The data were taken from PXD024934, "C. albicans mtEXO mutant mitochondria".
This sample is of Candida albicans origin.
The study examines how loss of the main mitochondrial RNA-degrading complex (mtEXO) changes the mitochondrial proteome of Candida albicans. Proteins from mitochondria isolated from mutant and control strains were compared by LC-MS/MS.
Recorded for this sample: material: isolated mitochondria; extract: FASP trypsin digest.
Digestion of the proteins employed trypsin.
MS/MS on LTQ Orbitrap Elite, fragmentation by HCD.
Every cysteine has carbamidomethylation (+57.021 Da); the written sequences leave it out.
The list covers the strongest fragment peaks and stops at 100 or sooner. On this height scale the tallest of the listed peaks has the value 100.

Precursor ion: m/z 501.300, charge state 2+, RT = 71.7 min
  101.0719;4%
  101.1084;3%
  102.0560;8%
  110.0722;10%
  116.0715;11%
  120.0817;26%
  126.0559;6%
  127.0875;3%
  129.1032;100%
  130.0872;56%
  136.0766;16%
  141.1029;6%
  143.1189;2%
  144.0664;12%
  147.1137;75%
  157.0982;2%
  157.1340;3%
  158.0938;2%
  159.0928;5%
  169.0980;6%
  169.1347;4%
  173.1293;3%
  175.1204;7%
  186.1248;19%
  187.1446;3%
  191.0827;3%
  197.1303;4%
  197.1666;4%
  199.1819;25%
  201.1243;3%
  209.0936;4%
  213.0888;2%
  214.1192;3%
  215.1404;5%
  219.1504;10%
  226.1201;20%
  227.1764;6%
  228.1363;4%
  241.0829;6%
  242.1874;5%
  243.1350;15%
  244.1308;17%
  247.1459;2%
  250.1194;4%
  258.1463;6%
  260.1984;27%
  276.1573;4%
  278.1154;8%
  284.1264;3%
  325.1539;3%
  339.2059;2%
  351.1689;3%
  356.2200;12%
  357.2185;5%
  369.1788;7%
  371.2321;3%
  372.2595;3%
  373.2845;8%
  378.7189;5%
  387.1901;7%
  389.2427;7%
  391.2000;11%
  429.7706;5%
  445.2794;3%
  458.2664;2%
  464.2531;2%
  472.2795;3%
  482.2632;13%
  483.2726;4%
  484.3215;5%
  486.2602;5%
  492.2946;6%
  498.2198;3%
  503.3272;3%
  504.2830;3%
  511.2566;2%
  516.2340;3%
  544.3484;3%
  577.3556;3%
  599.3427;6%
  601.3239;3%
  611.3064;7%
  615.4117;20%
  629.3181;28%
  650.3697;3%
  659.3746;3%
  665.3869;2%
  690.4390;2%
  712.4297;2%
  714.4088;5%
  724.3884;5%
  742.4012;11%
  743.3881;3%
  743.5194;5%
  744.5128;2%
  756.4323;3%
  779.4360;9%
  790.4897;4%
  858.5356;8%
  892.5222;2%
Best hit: (+42.01)-TDKIEILK
ID confidence: 99%
Mods: acetylation on the N-terminus
Calculated mass: 1000.5805 Da
Intensity explained: 54%
Backbone bonds with an ion: 6 of 7
Protein match: Glutathione S-transferase omega-like 2 (ECM4, A0A1D8PS56)
Species: Candida albicans
Order not shown by the fragments: I4-E5
Peak identities:
ion	m/z
immonium K	101.1084
immonium E	102.0560
a1	116.0715
y1-H2O	129.1032
y1-NH3	130.0872
b1	144.0664
y1	147.1137
b2-H2O	241.0829
y2-H2O	242.1874
y2	260.1984
IEI internal	356.2200
DKI internal	357.2185
b3-H2O	369.1788
KIE internal	371.2321
y6(2+)	372.2595
y3	373.2845
b3	387.1901
y7(2+)	429.7706
b4-H2O	482.2632
DKIE internal	486.2602
p-H2O(2+)	492.2946
a5	601.3239
b5-H2O	611.3064
y5	615.4117
b5	629.3181
a6	714.4088
b6-H2O	724.3884
b6	742.4012
y7	858.5356